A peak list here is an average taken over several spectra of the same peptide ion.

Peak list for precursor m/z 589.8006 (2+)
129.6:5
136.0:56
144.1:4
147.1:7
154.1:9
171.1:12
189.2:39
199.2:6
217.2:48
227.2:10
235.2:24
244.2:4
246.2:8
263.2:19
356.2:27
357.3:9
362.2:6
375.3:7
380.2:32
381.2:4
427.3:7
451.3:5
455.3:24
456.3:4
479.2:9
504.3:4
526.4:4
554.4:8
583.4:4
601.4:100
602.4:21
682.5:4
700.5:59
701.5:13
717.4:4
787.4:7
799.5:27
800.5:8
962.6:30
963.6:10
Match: SEYVVPEEVK
Est. probability: 0.99
Chemical formula: C53H83N11O19; Calculated mass: 1177.5867 Da; Matched intensity: 75%; Bond coverage: 8 of 9; Stretches of unproven order: S1-E2
Fragment matches:
imm(Y)	136.0
y1+	147.1
a2+	189.2
b2-H2O+	199.2
b2+	217.2
y2+	246.2
b3-H2O+	362.2
y3+	375.3
b3+	380.2
b3+ isotope	381.2
a4+	451.3
b4+	479.2
y4+	504.3
y5-H2O+	583.4
y5+	601.4
y5+ isotope	602.4
y6-H2O+	682.5
y6+	700.5
y6+ isotope	701.5
b7-NH3+	787.4
y7+	799.5
y7+ isotope	800.5
y8+	962.6
y8+ isotope	963.6

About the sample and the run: organism=Zea mays. Fragment ions were generated by HCD. Fragment tolerance: 0.5 m/z.